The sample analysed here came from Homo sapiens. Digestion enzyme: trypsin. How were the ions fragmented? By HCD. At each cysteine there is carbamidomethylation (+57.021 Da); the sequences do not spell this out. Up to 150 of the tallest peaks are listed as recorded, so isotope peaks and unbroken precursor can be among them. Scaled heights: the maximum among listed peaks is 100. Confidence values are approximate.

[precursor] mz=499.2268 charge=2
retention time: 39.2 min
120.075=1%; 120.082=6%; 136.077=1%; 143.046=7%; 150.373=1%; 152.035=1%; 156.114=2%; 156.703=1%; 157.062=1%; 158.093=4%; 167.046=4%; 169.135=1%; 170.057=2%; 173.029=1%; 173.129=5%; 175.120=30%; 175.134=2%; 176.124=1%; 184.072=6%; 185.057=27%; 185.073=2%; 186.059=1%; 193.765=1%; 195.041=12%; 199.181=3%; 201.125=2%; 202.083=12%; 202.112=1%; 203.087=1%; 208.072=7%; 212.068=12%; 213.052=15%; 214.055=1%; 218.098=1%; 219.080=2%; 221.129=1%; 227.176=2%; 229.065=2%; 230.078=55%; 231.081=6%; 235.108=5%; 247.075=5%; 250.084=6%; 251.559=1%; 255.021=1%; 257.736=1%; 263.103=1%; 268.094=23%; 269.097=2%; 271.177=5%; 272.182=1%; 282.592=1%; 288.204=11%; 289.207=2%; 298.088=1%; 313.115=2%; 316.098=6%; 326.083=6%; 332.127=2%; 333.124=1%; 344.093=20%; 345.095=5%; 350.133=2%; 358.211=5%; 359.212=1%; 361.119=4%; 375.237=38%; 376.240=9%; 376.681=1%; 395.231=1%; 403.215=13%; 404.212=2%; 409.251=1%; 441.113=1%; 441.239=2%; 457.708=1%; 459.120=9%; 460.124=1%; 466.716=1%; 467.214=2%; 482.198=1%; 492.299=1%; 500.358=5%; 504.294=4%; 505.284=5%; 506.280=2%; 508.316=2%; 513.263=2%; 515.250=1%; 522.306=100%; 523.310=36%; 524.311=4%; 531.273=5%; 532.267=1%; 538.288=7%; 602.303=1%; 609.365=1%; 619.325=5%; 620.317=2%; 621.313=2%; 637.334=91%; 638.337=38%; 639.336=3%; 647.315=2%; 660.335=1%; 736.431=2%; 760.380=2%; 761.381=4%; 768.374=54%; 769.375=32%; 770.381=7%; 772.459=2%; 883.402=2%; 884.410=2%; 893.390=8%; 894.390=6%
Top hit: NN[Deamidated]MDFSIR - leaning, 70%; N[Deamidated]NMDFSIR - doubtful, 30%
Localization is not certain.
Assignments (first sequence): 175.120 (y1), 288.204 (y2), 375.237 (y3), 522.306 (y4), 637.334 (y5), 768.374 (y6), 883.402 (y7), 230.078 (b2), 361.119 (b3), 158.093 (y1-NH3), 271.177 (y2-NH3), 358.211 (y3-NH3), 504.294 (y4-H2O), 505.284 (y4-NH3), 619.325 (y5-H2O), 212.068 (b2-H2O), 213.052 (b2-NH3), 344.093 (b3-NH3), 459.120 (b4-NH3), 202.083 (a2), 333.124 (a3), 173.129 (internal-SI-CO), 201.125 (internal-SI), 219.080 (internal-N[Deamidated]M-CO), 235.108 (internal-FS), 247.075 (internal-N[Deamidated]M), 263.103 (internal-DF), 332.127 (internal-DFS-H2O), 350.133 (internal-DFS), 120.082 (immonium F), 176.124 (y1 isotope), 203.087 (a2 isotope), 214.055 (b2-NH3 isotope), 231.081 (b2 isotope), 272.182 (y2-NH3 isotope), 289.207 (y2 isotope), 345.095 (b3-NH3 isotope), 359.212 (y3-NH3 isotope), 376.240 (y3 isotope), 460.124 (b4-NH3 isotope), 523.310 (y4 isotope), 524.311 (y4 2nd isotope), 638.337 (y5 isotope), 639.336 (y5 2nd isotope), 769.375 (y6 isotope), 770.381 (y6 2nd isotope)
Probable co-eluting peptide: VPPTLEVTQQPMR (3+, m/z 499.27): 395.231 (b4), 403.215 (y3), 508.316 (b5), 531.273 (y4), 736.431 (b7), 760.380 (y6)